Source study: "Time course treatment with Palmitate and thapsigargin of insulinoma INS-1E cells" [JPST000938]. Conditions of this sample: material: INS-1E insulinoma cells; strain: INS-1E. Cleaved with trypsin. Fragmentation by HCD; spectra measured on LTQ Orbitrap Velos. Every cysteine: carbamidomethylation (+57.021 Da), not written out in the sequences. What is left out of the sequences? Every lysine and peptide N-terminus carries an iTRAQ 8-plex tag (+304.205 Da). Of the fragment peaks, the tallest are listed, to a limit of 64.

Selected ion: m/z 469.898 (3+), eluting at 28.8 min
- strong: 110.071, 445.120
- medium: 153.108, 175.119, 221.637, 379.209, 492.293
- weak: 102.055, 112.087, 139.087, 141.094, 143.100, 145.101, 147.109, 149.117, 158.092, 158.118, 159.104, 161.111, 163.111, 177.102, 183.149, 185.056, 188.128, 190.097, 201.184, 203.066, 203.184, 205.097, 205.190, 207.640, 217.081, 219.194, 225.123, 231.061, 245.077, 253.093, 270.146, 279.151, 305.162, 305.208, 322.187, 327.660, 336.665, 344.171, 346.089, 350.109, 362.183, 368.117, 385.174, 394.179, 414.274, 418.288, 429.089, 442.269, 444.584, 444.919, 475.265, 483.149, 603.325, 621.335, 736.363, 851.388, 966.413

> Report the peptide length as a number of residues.
9 residues.

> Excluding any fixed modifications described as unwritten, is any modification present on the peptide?
No modifications to list.

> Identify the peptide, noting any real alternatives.
HDDDELGFR (almost certain)

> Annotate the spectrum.
- 110.071: H immonium
- 175.119: y1
- 221.637: b1^2+
- 379.209: y3
- 492.293: y4
- 158.092: y1-NH3
- 621.335: y5
- 177.102: internal-GF-CO
- 279.151: b2^2+
- 394.179: b4^2+
- 336.665: b3^2+
- 362.183: y3-NH3
- 736.363: y6
- 231.061: internal-DD
- 245.077: internal-DE
- 305.162: y2-NH3
- 966.413: y8
- 851.388: y7
- 603.325: y5-H2O
- 305.208: intact tag
- 346.089: internal-DDD
- 385.174: b4-H2O^2+
- 205.097: internal-GF
- 442.269: b1
- 475.265: y4-NH3
- 270.146: b2-H2O^2+
- 102.055: E immonium
- 414.274: a1
- 322.187: y2
- 203.066: internal-DD-CO
- 112.087: R-NH3 immonium
- 327.660: b3-H2O^2+
- 217.081: internal-DE-CO

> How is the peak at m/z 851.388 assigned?
That peak, m/z 851.388, is y7: the last 7 residues (DDELGFR), charge 1+.

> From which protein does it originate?
Small G protein signaling modulator 3 (Sgsm3, Q6P6R7, Rattus norvegicus), residues 493 to 501.

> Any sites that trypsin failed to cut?
None present.